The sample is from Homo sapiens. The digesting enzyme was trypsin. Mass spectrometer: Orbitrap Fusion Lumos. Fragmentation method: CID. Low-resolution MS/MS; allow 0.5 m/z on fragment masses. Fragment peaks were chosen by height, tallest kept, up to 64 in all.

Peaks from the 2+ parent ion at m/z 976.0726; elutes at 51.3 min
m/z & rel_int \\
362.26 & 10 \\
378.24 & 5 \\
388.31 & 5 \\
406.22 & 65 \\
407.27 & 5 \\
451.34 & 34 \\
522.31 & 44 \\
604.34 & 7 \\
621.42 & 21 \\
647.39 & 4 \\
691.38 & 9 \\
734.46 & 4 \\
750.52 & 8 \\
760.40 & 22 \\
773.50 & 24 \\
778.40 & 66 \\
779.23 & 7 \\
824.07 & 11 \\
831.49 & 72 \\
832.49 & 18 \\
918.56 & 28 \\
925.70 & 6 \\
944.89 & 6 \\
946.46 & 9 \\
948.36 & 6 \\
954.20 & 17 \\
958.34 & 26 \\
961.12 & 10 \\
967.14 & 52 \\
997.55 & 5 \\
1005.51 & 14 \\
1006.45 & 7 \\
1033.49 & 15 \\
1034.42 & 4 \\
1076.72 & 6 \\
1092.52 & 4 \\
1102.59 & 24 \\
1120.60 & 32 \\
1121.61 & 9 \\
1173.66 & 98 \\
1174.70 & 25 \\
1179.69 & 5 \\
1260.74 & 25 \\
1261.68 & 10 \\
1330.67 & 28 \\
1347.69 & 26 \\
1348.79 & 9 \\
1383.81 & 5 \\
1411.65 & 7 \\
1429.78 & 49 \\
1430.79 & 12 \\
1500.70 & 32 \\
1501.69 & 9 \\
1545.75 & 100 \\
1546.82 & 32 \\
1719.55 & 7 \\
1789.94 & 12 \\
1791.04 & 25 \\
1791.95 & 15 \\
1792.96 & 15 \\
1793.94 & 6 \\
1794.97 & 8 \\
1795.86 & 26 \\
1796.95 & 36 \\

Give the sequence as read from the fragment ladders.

Charge 2+ and m/z 976.0726 put the neutral mass of the precursor at 1950.131 Da.

The y ions, taken from the C-terminus, build up from water plus a proton (19.018):
y1 451.34: +432.32 = K(+304.21)
y2 522.31: +70.97 = A
y3 621.42: +99.11 = V
y4 734.46: +113.04 = L/I
y5 831.49: +97.03 = P
y6 918.56: +87.07 = S
y7 1005.51: +86.95 = S
y8 1076.72: +71.21 = A
y9 1173.66: +96.94 = P
y10 1260.74: +87.08 = S
y11 1347.69: +86.95 = S
y13 1545.75: +198.06 = a gap that fits P + T, or V + V (order open)
From the last y ion to the intact peptide (MH+): 405.39 = T with the terminal +304.21

b ions read from the N-terminal end; the starting point is a proton (1.007):
b1 406.22: +405.21 = T with the terminal +304.21
b(n) 691.38: +285.16 = a gap that fits E + R, or V + W (order open)
b(n) 778.40: +87.02 = S
b(n) 946.46: +168.06 = a gap that fits A + P (order open)
b(n) 1033.49: +87.03 = S
b(n) 1120.60: +87.11 = S
b(n) 1330.67: +210.07 = a gap that fits L/I + P (order open)
b(n) 1429.78: +99.11 = V
b(n) 1500.70: +70.92 = A
From the last b ion up to MH+ less water: 432.43 = K(+304.21)

The steps fix (tmtpro)-T(198.06 Da)SSPASSPLVAK(tmtpro), where a mass stands for residues that they leave open. Any L could be I.

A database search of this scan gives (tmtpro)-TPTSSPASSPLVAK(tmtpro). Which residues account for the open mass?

PT accounts for the 198.06 gap (calc. 198.100).
Its calculated mass is 1950.128 Da, and the precursor gives 1950.131.

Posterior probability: 99%
Explained peaks: 1545.75 y13+; 1173.66 y9+; 831.49 y5+; 778.40 b5+; 406.22 b1+; 967.14 parent-H2O++; 1429.78 b12+; 522.31 y2+; 451.34 y1+; 1546.82 y13+ iso1; 1120.60 b9+; 1500.70 b13+; 1330.67 b11+; 918.56 y6+; 1347.69 y11+; 1260.74 y10+; 1174.70 y9+ iso1; 773.50 y13++; 1102.59 b9-H2O+; 760.40 b5-H2O+; 621.42 y3+; 832.49 y5+ iso1; 1033.49 b8+; 1005.51 y7+; 1261.68 y10+ iso1; 691.38 b4+; 946.46 b7+; 1348.79 y11+ iso1; 1121.61 b9+ iso1; 1501.69 b13+ iso1; 750.52 a5+; 1006.45 y7+ iso1; 779.23 b5+ iso1; 1411.65 b12-H2O+; 1076.72 y8+; 378.24 a1+; 407.27 b1+ iso1; 1092.52 a9+; 1034.42 b8+ iso1; 734.46 y4+